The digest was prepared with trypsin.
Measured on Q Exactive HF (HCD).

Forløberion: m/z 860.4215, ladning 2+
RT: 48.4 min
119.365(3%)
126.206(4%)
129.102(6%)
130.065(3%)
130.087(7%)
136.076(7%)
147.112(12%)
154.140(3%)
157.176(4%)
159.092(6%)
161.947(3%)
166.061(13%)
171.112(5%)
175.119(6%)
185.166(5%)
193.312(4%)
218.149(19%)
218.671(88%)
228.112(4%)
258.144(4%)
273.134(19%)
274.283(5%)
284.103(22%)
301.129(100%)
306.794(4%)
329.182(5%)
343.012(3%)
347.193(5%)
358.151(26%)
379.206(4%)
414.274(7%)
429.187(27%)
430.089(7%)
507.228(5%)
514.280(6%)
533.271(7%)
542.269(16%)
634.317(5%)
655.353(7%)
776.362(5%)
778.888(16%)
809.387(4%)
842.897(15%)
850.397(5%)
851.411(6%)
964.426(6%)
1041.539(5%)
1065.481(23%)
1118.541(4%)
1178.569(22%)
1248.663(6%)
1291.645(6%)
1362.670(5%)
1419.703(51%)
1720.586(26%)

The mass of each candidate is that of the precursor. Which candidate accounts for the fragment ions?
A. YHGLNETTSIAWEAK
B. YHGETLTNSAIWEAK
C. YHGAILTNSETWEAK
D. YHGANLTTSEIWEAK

C fits best.

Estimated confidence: 0.99
Matched peaks: y1 at 147.112 | y2 at 218.149 | y3 at 347.193 | y4 at 533.271 | y5 at 634.317 | y7 at 850.397 | y8 at 964.426 | y9 at 1065.481 | y10 at 1178.569 | y11 at 1291.645 | y12 at 1362.670 | y13 at 1419.703 | y14++ at 778.888 | b2 at 301.129 | b3 at 358.151 | b4 at 429.187 | b5 at 542.269 | b6 at 655.353 | y1-H2O at 129.102 | y1-NH3 at 130.087 | y3-H2O at 329.182 | a2 at 273.134 | prec-H2O++ at 851.411 | HGAI internal at 379.206 | imm. Y at 136.076 | imm. W at 159.092